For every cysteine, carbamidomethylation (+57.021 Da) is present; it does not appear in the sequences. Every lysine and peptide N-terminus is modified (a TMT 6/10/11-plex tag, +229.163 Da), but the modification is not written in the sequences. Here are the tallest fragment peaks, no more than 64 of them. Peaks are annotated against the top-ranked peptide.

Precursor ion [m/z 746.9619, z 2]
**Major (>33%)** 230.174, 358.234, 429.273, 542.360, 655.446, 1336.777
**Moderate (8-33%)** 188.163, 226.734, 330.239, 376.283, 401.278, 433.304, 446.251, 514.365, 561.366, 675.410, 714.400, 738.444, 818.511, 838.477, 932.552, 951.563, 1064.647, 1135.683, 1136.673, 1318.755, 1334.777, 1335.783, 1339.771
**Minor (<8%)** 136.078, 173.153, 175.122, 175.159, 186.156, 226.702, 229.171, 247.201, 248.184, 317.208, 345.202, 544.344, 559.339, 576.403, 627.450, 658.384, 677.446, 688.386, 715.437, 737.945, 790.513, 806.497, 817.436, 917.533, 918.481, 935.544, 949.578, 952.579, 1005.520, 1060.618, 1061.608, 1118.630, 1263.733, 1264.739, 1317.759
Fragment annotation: {"y1 +K": 376.283, "y2 +G": 433.304, "y3 +Q": 561.366, "y4 +N": 675.410, "y5 +Y": 838.477, "y6 +L": 951.563, "y7 +L": 1064.647, "y8 +A": 1135.683, "b1 +Q": 358.234, "b2 +A": 429.273, "b3 +L": 542.360, "b4 +L": 655.446, "b5 +Y": 818.511, "b6 +N": 932.552, "b7 +Q": 1060.618, "y3-NH3": 544.344, "y4-NH3": 658.384, "a1": 330.239, "a2": 401.278, "a3": 514.365, "a4": 627.450, "a5": 790.513, "prec-NH3 2+": 738.444, "immonium Y": 136.078, "tag ion": 230.174, "y6 isotope": 952.579, "b7 isotope": 1061.608, "y8 isotope": 1136.673}
Best hit: QALLYNQGK
Match probability: 0.99
Chemical formula: C62[13C]8H115N15[15N]2O18
Monoisotopic mass: 1491.8815 Da
Precursor error: +18.6 ppm
Share of listed intensity explained: 67%
Cleavages seen: 8 of 8
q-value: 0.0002
Order taken from the database: none

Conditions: Sample organism: Arabidopsis thaliana. Experimental condition: material: whole seedlings. Peptides were produced with trypsin as the protease. The peptide ions were fragmented by HCD; the mass spectrometer was Q Exactive.